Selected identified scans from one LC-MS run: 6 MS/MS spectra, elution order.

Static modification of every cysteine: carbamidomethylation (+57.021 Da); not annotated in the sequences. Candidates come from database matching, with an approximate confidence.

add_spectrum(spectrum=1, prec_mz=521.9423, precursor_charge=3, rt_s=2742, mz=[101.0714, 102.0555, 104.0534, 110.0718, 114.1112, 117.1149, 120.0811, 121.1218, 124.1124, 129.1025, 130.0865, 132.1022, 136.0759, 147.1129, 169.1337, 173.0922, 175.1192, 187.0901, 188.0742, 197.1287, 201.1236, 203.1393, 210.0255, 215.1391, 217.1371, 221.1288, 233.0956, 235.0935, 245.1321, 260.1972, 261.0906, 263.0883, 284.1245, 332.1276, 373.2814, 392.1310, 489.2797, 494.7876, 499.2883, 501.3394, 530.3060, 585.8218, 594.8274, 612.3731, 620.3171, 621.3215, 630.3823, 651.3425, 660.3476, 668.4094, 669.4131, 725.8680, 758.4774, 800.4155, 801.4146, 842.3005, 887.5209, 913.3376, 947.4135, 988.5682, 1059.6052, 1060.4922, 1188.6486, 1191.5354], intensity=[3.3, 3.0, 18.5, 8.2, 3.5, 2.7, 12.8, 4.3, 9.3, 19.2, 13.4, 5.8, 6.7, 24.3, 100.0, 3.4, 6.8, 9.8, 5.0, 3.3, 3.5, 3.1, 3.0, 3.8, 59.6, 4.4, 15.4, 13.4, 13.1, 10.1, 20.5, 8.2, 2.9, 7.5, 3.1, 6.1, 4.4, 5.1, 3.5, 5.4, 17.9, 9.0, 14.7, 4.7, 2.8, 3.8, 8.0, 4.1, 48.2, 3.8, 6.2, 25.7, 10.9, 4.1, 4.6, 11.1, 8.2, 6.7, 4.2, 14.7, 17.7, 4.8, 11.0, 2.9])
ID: LMMEATEKEQLIK
Certainty: firm, 99%
Precursor mass error: +0.2 ppm; Protein: Dimethylaniline monooxygenase [N-oxide-forming] 4 (FMO4, P31512); Observed mass: 1562.805 Da; Order not fixed by the main ion series: none
Assignments:
imm(Q)	101.0714
imm(E)	102.0555
imm(M)	104.0534
y1-H2O	129.1025
y1-NH3	130.0865
y1	147.1129
internal-AT	173.0922
a2	217.1371
internal-ME-CO	233.0956
internal-MM-CO	235.0935
b2	245.1321
y2	260.1972
internal-ME	261.0906
internal-MM	263.0883
internal-MEA	332.1276
y3	373.2814
internal-MME	392.1310
y8^2	494.7876
internal-KEQL	499.2883
y4	501.3394
y9^2	530.3060
y10-H2O^2	585.8218
y10^2	594.8274
y5-H2O	612.3731
y5	630.3823
y11-H2O^2	651.3425
y11^2	660.3476
y12^2	725.8680
y6	758.4774
y7	887.5209
y8	988.5682
y9	1059.6052
y10	1188.6486
b10	1191.5354

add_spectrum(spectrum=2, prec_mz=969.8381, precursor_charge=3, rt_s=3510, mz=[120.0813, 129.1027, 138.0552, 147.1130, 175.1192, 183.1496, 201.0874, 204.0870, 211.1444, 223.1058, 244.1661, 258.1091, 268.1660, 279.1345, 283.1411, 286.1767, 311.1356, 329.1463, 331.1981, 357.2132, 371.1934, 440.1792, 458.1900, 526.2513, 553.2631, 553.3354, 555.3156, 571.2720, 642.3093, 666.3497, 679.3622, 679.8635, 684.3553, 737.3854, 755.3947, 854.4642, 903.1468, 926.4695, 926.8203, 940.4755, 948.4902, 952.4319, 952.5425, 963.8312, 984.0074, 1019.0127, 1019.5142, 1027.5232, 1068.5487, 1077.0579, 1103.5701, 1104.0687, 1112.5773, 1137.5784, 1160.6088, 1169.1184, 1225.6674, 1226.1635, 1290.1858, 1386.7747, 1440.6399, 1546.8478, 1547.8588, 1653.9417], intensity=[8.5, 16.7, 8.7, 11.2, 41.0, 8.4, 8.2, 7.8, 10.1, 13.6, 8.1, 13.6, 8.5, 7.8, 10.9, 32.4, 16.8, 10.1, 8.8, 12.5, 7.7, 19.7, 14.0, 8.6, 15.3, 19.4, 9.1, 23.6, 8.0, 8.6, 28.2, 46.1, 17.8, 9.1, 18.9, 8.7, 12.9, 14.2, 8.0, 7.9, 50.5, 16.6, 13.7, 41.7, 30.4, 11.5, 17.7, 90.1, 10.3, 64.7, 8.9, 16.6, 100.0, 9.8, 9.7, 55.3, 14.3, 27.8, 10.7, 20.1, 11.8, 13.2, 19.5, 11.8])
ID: EAGAELLAVSAPALQGSRPGETEENVRR
Certainty: good, 90%
Precursor mass error: +2.7 ppm; Protein: ATPase family gene 2 protein homolog B (AFG2B, Q9BVQ7); Observed mass: 2906.492 Da; Order not fixed by the main ion series: P12-R27
Assignments:
y1	175.1192
b2	201.0874
b3	258.1091
b4-H2O	311.1356
b4	329.1463
internal-GAEL	371.1934
b5-H2O	440.1792
b5	458.1900
b6-H2O	553.2631
b6	571.2720
b7-H2O	666.3497
b7	684.3553
b8-H2O	737.3854
b8	755.3947
b9	854.4642
y26^3	903.1468
y27^3	926.8203
y17^2	948.4902
p-H2O^3	963.8312
y18^2	984.0074
y19-NH3^2	1019.0127
y19-NH3^2+i	1019.5142
y19^2	1027.5232
y20-NH3^2	1068.5487
y20^2	1077.0579
y21-H2O^2	1103.5701
y21-NH3^2	1104.0687
y21^2	1112.5773
y22-NH3^2	1160.6088
y22^2	1169.1184
y23^2	1225.6674
y23^2+i	1226.1635
y24^2	1290.1858

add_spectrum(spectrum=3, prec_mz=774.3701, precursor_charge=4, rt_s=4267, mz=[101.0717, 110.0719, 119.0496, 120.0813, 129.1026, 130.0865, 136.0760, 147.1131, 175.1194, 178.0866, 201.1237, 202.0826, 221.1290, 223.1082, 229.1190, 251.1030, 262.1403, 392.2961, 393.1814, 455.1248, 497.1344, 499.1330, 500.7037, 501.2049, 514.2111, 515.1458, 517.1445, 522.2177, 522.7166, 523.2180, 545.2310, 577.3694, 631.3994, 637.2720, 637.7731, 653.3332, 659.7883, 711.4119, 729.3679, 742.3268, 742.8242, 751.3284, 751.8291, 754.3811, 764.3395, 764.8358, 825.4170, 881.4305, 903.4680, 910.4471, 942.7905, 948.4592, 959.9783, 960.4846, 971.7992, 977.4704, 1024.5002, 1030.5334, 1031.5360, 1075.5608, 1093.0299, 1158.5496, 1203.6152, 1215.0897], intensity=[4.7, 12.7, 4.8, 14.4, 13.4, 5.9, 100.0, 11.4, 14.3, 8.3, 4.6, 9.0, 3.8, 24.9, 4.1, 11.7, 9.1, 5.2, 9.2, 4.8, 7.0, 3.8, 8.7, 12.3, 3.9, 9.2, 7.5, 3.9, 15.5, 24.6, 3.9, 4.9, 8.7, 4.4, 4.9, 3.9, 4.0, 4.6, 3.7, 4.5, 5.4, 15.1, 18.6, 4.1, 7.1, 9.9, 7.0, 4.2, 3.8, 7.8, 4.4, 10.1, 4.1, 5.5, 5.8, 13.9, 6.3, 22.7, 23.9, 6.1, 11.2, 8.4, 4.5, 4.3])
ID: YSNSNVIMHETSQYHVQHLATFIMDK picked at isotope +1
Certainty: good, 90%
Protein: Epidermal growth factor receptor kinase substrate 8-like protein 2 (EPS8L2, Q9H6S3); Observed mass: 3093.451 Da (M+1 peak); Order not fixed by the main ion series: N5-V6, T11-V16, H18-L19, F22-I23
Assignments:
imm(Q)	101.0717
imm(H)	110.0719
imm(F)	120.0813
y1-H2O	129.1026
y1-NH3	130.0865
imm(Y)	136.0760
y1	147.1131
internal-SN	202.0826
a2	223.1082
b2	251.1030
y2	262.1403
y3	393.1814
y5	653.3332
y6	754.3811
y7	825.4170
y22^3	881.4305
y23^3	910.4471
y24^3	948.4592
y16^2	959.9783
y16^2+i	960.4846
y25^3	977.4704
y17^2	1024.5002
y9	1075.5608
y18^2	1093.0299
y19^2	1158.5496
y10	1203.6152
y20^2	1215.0897

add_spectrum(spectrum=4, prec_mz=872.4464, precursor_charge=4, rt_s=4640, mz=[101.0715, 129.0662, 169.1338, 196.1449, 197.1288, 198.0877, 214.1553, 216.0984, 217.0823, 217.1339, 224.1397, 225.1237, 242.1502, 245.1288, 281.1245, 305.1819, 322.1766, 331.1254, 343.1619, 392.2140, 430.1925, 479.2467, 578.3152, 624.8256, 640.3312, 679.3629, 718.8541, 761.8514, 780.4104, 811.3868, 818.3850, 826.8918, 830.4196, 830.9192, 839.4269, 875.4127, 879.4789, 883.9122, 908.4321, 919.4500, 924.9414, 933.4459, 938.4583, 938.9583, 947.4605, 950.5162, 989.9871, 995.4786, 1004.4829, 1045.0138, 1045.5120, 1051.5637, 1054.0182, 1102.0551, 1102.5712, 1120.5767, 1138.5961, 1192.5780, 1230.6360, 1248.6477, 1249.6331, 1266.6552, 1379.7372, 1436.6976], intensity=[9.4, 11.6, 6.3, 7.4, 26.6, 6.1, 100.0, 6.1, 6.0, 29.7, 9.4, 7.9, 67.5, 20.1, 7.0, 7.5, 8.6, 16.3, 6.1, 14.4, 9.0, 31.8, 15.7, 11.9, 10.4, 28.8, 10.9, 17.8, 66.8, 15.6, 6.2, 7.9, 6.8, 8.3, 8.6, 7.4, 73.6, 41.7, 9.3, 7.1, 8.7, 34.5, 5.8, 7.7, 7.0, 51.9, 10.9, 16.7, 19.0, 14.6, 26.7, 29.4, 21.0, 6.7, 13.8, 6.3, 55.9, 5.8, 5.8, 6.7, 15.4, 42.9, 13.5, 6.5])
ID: QIPFPSGTPLHANSMVSENVIQSTAVTTVSSGTK picked at isotope +1
Certainty: good, 90%
Protein: Aminoacyl tRNA synthase complex-interacting multifunctional protein 1 (AIMP1, Q12904); Observed mass: 3485.756 Da (M+1 peak); Order not fixed by the main ion series: Q1-I2, P3-V16, S17-E18, G32-K34
Assignments:
a1	101.0715
internal-QS-H2O	198.0877
a2	214.1553
internal-QS	216.0984
internal-SE	217.0823
internal-PF-CO	217.1339
b2-H2O	224.1397
b2-NH3	225.1237
b2	242.1502
internal-PF	245.1288
y3	305.1819
b3-NH3	322.1766
internal-SEN	331.1254
internal-ENV	343.1619
y4	392.2140
internal-VSEN	430.1925
y5	479.2467
y6	578.3152
y13-H2O^2	624.8256
y7	679.3629
y8	780.4104
b16-H2O^2	830.4196
b16-NH3^2	830.9192
b16^2	839.4269
y9	879.4789
b18-H2O^2	938.4583
b18-NH3^2	938.9583
b18^2	947.4605
y10	950.5162
b19-H2O^2	995.4786
b19^2	1004.4829
b20-H2O^2	1045.0138
b20-NH3^2	1045.5120
y11	1051.5637
b20^2	1054.0182
b21-NH3^2	1102.0551
y12	1138.5961
y13-H2O	1248.6477
y13-NH3	1249.6331
y13	1266.6552
y14	1379.7372

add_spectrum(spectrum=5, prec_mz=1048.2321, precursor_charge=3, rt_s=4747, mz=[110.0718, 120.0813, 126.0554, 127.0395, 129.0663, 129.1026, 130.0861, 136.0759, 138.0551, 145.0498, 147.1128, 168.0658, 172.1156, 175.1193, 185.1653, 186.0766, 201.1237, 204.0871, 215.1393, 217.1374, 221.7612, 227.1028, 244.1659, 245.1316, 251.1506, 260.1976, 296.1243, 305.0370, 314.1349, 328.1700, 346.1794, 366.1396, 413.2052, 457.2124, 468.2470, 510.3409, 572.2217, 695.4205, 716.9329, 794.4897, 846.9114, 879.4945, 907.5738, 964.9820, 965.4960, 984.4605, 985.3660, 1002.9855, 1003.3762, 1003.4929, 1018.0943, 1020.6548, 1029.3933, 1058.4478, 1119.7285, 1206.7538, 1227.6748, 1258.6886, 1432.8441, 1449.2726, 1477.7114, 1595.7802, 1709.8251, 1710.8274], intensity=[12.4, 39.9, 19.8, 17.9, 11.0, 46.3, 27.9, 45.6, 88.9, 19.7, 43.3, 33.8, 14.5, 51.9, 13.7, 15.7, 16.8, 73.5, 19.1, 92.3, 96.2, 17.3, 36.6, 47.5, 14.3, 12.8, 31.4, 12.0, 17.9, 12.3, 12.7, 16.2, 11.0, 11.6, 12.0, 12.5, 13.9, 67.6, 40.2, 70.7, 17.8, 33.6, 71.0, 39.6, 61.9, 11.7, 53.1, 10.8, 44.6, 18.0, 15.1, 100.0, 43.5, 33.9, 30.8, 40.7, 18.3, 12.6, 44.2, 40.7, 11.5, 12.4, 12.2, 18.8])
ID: MITEGGVSINHQQVTNPESVLIVGQHILK picked at isotope +1
Certainty: good, 90%
Protein: Tyrosine--tRNA ligase, mitochondrial (YARS2, Q9Y2Z4); Observed mass: 3141.674 Da (M+1 peak); Order not fixed by the main ion series: M1-I2, E4-V7, S8-T15, P17-E18, G24-Q25, H26-I27
Assignments:
imm(H)	110.0718
y1-H2O	129.1026
y1-NH3	130.0861
y1	147.1128
internal-SI	201.1237
internal-IT	215.1393
a2	217.1374
internal-PE	227.1028
b2	245.1316
internal-HI	251.1506
y2	260.1976
internal-PES-H2O	296.1243
internal-PES	314.1349
b3-H2O	328.1700
b3	346.1794
internal-PESV	413.2052
b4-H2O	457.2124
y4	510.3409
y6	695.4205
y13^2	716.9329
y7	794.4897
b16-NH3^2	846.9114
y8	907.5738
b19-H2O^2	1002.9855
b19-H2O^2+i	1003.4929
y9	1020.6548
y10	1119.7285
y11	1206.7538
y22^2	1227.6748
y13	1432.8441
y27^2	1449.2726
b14-NH3	1477.7114
b15	1595.7802
b16	1709.8251
b16+i	1710.8274

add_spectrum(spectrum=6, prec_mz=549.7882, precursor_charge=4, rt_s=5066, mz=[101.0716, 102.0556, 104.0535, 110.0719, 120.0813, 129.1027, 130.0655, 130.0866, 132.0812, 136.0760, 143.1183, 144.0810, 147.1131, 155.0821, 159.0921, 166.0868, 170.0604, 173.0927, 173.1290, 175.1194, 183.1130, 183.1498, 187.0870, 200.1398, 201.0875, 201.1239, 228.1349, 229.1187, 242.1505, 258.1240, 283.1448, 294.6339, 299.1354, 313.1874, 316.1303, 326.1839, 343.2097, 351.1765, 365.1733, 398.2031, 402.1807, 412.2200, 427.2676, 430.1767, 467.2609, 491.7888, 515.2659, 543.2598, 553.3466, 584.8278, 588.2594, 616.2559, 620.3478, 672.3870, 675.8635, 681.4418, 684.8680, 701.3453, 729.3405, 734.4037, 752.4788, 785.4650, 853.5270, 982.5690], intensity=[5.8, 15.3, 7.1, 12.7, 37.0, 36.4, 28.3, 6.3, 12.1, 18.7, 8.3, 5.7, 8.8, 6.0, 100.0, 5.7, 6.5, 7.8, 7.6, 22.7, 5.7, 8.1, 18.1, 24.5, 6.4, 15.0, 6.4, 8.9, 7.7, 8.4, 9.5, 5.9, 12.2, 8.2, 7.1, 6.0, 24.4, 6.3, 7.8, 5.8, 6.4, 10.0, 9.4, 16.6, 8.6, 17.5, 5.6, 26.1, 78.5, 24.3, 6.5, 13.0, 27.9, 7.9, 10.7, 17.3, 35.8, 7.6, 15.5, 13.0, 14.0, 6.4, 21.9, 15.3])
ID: IPSNMWVEAWETAKPIPAR
Certainty: firm, 98%
Precursor mass error: +1.8 ppm; Protein: Rab3 GTPase-activating protein catalytic subunit (RAB3GAP1, Q15042); Observed mass: 2195.124 Da; Order not fixed by the main ion series: I1-N4, P15-I16, P17-A18
Assignments:
imm(E)	102.0556
imm(M)	104.0535
internal-TA-H2O	155.0821
imm(W)	159.0921
internal-TA	173.0927
y1	175.1194
a2	183.1498
internal-AK	200.1398
internal-EA	201.0875
internal-VE-CO	201.1239
internal-VE	229.1187
internal-AW	258.1240
internal-PSN	299.1354
internal-WE	316.1303
y3-NH3	326.1839
y3	343.2097
b4	412.2200
y8^2	427.2676
internal-PSNM	430.1767
y9^2	491.7888
a5	515.2659
b5	543.2598
y5	553.3466
y10^2	584.8278
internal-PSNMW	616.2559
y11^2	620.3478
y12-H2O^2	675.8635
y6	681.4418
y12^2	684.8680
a6	701.3453
b6	729.3405
y13^2	734.4037
y7	752.4788
y8	853.5270
y9	982.5690

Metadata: The sample was taken from Homo sapiens. Recorded for this sample: material: kidney tissue; method: LC-MS/MS, Q Exactive HF. Protease: trypsin. Fragmentation used: HCD.